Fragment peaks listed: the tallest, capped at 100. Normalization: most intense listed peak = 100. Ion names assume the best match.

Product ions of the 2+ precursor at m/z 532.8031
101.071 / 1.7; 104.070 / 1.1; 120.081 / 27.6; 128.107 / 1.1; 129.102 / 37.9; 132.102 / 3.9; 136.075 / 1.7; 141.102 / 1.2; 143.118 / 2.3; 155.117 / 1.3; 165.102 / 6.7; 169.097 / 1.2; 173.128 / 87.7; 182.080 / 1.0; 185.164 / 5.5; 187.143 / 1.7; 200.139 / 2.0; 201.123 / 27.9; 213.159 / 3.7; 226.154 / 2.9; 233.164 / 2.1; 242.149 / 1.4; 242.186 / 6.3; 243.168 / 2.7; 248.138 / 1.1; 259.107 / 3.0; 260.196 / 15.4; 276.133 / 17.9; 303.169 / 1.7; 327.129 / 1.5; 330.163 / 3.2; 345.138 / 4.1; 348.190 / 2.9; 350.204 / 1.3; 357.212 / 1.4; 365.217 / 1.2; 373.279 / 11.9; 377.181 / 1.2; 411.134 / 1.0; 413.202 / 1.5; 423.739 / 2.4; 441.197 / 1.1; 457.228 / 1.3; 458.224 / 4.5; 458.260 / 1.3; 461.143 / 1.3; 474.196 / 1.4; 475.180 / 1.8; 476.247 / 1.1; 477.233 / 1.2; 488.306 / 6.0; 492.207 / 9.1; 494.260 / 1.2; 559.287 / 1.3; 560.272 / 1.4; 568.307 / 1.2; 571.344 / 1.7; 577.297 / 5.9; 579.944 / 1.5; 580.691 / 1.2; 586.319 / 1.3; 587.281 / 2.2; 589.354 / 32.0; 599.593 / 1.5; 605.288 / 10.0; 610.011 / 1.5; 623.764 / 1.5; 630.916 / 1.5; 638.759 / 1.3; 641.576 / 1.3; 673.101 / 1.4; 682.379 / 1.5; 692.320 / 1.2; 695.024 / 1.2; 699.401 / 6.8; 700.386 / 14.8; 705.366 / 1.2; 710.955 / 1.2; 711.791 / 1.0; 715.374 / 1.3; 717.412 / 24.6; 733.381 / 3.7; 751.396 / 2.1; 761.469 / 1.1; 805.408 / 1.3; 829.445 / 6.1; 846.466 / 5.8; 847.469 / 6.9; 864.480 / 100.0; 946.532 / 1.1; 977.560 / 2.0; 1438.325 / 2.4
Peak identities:
132.102,y1 +L
260.196,y2 +K
373.279,y3 +L
488.306,y4 +D
589.354,y5 +T
717.412,y6 +Q
864.480,y7 +F
977.560,y8 +L
201.123,b2 +SL
348.190,b3 +F
476.247,b4 +Q
577.297,b5 +T
692.320,b6 +D
805.408,b7 +L
242.186,y2-H2O
243.168,y2-NH3
571.344,y5-H2O
699.401,y6-H2O
700.386,y6-NH3
350.204,y6-H2O++
846.466,y7-H2O
423.739,y7-H2O++
559.287,b5-H2O
560.272,b5-NH3
173.128,a2
248.138,internal-FQ-CO
276.133,internal-FQ
327.129,internal-QTD-H2O
330.163,internal-TDL
345.138,internal-QTD
357.212,internal-DLK
377.181,internal-FQT
458.224,internal-QTDL
458.260,internal-TDLK
492.207,internal-FQTD
101.071,imm Q
120.081,imm F
ID: SLFQTDLKL, probability 0.99
Formula: C49H81N11O15
Mass error: +0.3 ppm
Explained intensity: 75%
Bond coverage: 8 of 8
Neutral mass: 1063.592 Da

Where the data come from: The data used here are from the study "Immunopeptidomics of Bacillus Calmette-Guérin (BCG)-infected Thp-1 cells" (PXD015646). Sample conditions: organism: Homo sapiens infected with Mycobacterium bovis BCG; strain: THP-1; material: macrophage-like cells (PMA-differentiated); treatment: infection with BCG-GFP; extract: HLA class I-bound peptides (W6/32 immunoprecipitation); fraction: pooled odd HPLC fractions. Protease digestion: not performed. Instrument = Orbitrap Fusion Lumos.